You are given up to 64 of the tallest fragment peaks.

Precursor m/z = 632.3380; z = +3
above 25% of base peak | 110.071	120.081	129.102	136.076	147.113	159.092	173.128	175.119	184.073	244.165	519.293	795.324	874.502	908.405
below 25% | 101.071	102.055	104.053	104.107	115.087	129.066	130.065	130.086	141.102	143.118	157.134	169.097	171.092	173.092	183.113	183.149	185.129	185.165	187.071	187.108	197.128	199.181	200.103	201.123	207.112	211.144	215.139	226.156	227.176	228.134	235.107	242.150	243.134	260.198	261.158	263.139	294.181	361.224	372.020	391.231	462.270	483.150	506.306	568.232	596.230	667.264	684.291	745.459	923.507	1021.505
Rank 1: DDDHIAQIIELLGAFPK - firm
Theoretical neutral mass: 1893.9836 Da; Error: +4.5 ppm; Share of listed intensity explained: 57%; Bonds covered: 12 of 16; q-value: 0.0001; Protein match: non-specific serine/threonine protein kinase (NCU09202, V5IR68); Observed mass: 1893.992 Da; Order not shown by the fragments: D1-H4
Fragment assignments: 101.071 [imm. Q], 102.055 [imm. E], 110.071 [imm. H], 120.081 [imm. F], 129.066 [internal GA], 129.102 [y1-H2O], 130.086 [y1-NH3], 147.113 [y1], 157.134 [internal IA-CO], 185.129 [internal IA], 199.181 [internal II-CO], 200.103 [internal AQ], 215.139 [internal IE-CO], 226.156 [y2-H2O], 227.176 [internal II], 242.150 [internal QI], 243.134 [internal IE], 244.165 [y2], 391.231 [y3], 462.270 [y4], 483.150 [b4], 519.293 [y5], 568.232 [a5], 596.230 [b5], 667.264 [b6], 745.459 [y7], 795.324 [b7], 874.502 [y8], 908.405 [b8], 1021.505 [b9]

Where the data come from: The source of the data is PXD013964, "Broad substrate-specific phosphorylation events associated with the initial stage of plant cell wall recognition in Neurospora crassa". The sample was taken from Neurospora crassa. Conditions of this sample: strain: FGSC 2489; genotype: wild type; medium: Vogel's salts, pre-grown on 2% sucrose; treatment: glucomannodextrins; dose: 2 mM; time: 2 minute. Protease for the digest: trypsin. Spectra were acquired on Q Exactive.